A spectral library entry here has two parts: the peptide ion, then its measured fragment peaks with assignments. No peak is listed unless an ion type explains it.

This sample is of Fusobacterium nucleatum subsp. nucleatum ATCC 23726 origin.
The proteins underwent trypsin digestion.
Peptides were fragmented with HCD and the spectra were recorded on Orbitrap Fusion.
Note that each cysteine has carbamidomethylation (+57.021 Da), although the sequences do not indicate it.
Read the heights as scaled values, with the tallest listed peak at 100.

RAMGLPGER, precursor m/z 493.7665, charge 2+
102.0551 16 immonium E
112.0871 17 immonium R-NH3
157.1088 15 y1-H2O
158.0927 29 y1-NH3
175.1193 100 y1
211.1196 12 b2-NH3
284.1249 15 internal-PGE
399.1837 8 b4-NH3
416.2094 15 b4
441.2101 38 y4-NH3
458.2369 26 y4
484.7604 9 precursor-H2O++
485.2514 82 precursor-NH3++
501.2976 35 a5
512.2670 18 b5-NH3
529.2922 50 b5
628.3413 14 y6
683.3682 13 b7
759.3821 30 y7
784.4142 27 a8
795.3809 8 b8-NH3
812.4084 24 b8
830.4198 43 y8
Est. probability: 0.99